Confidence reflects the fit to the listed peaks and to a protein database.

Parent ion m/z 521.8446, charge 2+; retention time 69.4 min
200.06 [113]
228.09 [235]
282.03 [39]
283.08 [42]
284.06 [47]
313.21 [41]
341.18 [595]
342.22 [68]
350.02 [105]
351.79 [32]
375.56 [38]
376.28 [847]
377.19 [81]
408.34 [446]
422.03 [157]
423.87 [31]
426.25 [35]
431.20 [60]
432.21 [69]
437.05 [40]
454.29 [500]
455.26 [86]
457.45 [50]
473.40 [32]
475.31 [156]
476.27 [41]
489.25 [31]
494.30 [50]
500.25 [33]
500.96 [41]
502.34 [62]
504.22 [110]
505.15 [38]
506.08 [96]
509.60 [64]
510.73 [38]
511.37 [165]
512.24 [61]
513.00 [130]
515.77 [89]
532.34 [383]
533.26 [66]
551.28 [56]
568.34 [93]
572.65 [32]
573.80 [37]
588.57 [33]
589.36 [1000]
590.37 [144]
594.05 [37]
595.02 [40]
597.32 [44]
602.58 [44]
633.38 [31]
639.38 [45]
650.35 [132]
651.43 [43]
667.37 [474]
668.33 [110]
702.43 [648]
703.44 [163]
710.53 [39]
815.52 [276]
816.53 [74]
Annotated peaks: 589.36 y4, 376.28 y1, 702.43 y5, 341.18 b3, 454.29 b4, 667.37 b7, 408.34 y6^2, 532.34 y3, 815.52 y6, 228.09 b2, 511.37 b5, 703.44 y5 M+1, 475.31 y2, 590.37 y4 M+1, 650.35 b7-NH3, 513.00 prec-H2O^2, 200.06 a2, 668.33 b7 M+1, 568.34 b6, 455.26 b4 M+1, 377.19 y1 M+1, 816.53 y6 M+1, 533.26 y3 M+1, 512.24 b5 M+1, 551.28 b6-NH3, 494.30 b5-NH3, 639.38 a7, 651.43 b7-NH3 M+1, 313.21 a3, 476.27 y2 M+1, 426.25 a4
Putative peptide: NIILGGVK(tmt) 99%
Modifications: a TMT 6/10/11-plex tag on K8
Molecular formula: C45[13C]4H88N11[15N]O12
Precursor error: -0.3 ppm
Share of listed intensity explained: 81%
Cleavages seen: 6 of 7
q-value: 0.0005
Taxon: Homo sapiens
Precursor neutral mass: 1041.675 Da

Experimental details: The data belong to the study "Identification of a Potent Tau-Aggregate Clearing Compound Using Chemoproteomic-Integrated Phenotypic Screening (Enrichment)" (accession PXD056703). Sample origin: Homo sapiens. Sample conditions: strain: SH-SY5Y; material: cell lysate; extract: streptavidin enrichment of probe-labelled proteins. Proteolysis was carried out with trypsin. MS/MS on Orbitrap Fusion Lumos, fragmentation by CID. Low-resolution MS/MS; allow 0.5 m/z on fragment masses.